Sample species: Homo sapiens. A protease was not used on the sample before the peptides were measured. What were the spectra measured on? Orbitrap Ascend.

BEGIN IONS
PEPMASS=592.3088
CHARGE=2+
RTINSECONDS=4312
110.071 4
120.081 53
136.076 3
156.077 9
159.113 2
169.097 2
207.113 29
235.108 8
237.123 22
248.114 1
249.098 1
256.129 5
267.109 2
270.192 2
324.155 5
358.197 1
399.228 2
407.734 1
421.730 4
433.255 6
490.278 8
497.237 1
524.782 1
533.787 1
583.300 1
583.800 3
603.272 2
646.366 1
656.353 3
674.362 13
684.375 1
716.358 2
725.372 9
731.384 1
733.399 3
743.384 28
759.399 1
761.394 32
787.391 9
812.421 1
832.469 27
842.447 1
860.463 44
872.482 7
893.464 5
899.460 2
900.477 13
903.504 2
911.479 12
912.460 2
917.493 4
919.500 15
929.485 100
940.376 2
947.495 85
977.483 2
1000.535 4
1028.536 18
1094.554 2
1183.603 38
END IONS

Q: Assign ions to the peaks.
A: 237.123 [y2]; 324.155 [y3]; 270.192 [b2]; 433.255 [b3]; 490.278 [b4]; 674.362 [b6]; 761.394 [b7]; 860.463 [b8]; 947.495 [b9]; 1094.554 [b10]; 656.353 [b6-H2O]; 743.384 [b7-H2O]; 842.447 [b8-H2O]; 421.730 [b8-H2O++]; 929.485 [b9-H2O]; 646.366 [a6]; 733.399 [a7]; 832.469 [a8]; 919.500 [a9]; 583.300 [precursor-H2O++]; 583.800 [precursor-NH3++]; 1183.603 [precursor]; 207.113 [internal SF-CO]; 235.108 [internal SF]; 120.081 [immonium F]; 136.076 [immonium Y]

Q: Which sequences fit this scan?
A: {"RLYGPSSVSFA": "99%"}

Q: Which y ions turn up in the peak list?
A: y2 and y3.

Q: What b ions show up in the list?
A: b2, b3, b4, b6, b7, b8, b9 and b10.

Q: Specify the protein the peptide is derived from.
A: Serpin H1 (SERPINH1, P50454), residues 133 to 143.

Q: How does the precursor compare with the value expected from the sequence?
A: Theoretical m/z = 592.3089, thus error = -0.2 ppm.